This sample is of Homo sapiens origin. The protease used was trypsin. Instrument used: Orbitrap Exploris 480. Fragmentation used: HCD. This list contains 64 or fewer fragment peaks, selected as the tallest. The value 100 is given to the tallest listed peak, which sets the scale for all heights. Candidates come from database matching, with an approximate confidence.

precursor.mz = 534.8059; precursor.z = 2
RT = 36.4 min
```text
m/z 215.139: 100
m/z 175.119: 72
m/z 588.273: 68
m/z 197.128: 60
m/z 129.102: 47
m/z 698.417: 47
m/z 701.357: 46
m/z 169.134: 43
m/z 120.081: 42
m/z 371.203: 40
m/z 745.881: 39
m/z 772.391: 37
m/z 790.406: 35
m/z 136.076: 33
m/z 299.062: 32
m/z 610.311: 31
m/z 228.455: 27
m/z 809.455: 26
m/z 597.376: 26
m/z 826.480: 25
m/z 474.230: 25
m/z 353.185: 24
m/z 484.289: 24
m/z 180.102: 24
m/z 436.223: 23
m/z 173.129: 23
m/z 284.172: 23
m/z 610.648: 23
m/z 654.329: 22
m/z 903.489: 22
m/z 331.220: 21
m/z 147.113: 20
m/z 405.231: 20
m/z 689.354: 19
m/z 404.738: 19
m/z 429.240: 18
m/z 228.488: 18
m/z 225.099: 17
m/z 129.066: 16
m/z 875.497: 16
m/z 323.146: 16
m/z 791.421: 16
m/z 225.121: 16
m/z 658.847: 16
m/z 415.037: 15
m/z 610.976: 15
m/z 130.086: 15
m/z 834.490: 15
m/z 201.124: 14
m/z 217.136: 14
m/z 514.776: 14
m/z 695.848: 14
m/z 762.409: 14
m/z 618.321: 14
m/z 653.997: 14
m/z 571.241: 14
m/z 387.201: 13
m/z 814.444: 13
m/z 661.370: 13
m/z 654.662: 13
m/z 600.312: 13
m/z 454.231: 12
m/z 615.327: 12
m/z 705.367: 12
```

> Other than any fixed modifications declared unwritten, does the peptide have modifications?
Nope.

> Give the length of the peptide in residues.
The peptide has 9 residues.

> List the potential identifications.
EIQTLLSHK
Estimated probability: 0.99

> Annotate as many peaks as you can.
129.10 = y1-18, 130.09 = y1-17, 147.11 = y1, 215.14 = a2, 225.12 = b2-18, 284.17 = y2, 353.19 = b3-18, 371.20 = y3, 404.74 = y7-18^2, 405.23 = y7-17^2, 454.23 = b4-18, 484.29 = y4, 597.38 = y5, 698.42 = b6, 809.46 = y7-17, 826.48 = y7
Further peaks fit a co-eluting peptide: RLSSSSATLLNSPDR, 3+, precursor 535.28. Ions: 175.12 = y1, 387.20 = y3, 474.23 = y4, 588.27 = y5, 618.32 = b6, 689.35 = b7, 701.36 = y6, 790.41 = b8, 814.44 = y7, 903.49 = b9